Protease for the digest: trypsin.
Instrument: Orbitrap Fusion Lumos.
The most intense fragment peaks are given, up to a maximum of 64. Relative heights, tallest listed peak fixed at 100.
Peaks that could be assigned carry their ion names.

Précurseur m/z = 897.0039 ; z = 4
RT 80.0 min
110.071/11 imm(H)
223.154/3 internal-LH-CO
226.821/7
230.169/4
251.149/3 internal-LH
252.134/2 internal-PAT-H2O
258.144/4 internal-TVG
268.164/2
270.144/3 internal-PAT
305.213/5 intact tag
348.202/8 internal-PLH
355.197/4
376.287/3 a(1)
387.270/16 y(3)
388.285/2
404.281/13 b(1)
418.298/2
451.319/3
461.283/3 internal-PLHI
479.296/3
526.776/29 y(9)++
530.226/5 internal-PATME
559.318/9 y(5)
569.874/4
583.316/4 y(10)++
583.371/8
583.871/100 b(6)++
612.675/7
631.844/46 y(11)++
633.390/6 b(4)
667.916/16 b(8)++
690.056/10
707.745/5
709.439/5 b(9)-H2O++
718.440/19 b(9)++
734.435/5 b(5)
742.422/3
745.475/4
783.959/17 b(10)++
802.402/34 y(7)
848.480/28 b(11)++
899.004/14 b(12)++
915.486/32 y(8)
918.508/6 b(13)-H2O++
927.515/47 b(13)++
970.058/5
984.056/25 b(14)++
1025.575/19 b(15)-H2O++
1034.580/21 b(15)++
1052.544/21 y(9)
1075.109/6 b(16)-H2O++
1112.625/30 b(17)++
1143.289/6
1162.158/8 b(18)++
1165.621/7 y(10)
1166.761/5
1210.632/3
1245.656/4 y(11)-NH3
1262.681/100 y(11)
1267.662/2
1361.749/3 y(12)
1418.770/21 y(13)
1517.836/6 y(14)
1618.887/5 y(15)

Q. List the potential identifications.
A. [TMTpro]-VTGATK[TMTpro]PATMETGLTVGVPLHINEGDVLR (prob. 0.99)